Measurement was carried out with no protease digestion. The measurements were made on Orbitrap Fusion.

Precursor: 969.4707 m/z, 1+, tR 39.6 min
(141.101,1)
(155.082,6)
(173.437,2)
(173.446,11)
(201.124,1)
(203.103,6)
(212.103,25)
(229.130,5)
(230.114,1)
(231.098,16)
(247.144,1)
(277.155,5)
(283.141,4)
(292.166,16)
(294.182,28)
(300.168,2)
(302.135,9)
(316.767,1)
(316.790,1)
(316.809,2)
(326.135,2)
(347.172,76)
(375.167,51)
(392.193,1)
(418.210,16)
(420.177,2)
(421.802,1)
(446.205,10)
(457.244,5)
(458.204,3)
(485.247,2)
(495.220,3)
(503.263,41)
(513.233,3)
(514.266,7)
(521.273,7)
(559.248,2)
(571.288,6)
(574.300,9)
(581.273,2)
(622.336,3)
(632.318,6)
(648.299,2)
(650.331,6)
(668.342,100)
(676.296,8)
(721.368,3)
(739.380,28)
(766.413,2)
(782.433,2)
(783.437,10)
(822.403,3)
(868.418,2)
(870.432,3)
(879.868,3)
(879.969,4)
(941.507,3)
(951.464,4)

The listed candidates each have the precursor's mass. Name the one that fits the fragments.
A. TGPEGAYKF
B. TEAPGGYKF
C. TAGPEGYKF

The peptide is TEAPGGYKF (B).

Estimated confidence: 0.99
Fragment matches:
294.18 y2
457.24 y3
514.27 y4
571.29 y5
668.34 y6
739.38 y7
868.42 y8
231.10 b2
302.14 b3
513.23 b6
676.30 b7
495.22 b6-H2O
203.10 a2
648.30 a7
951.46 parent-H2O
212.10 internal-PGG
283.14 internal-APGG
375.17 internal-PGGY
503.26 internal-PGGYK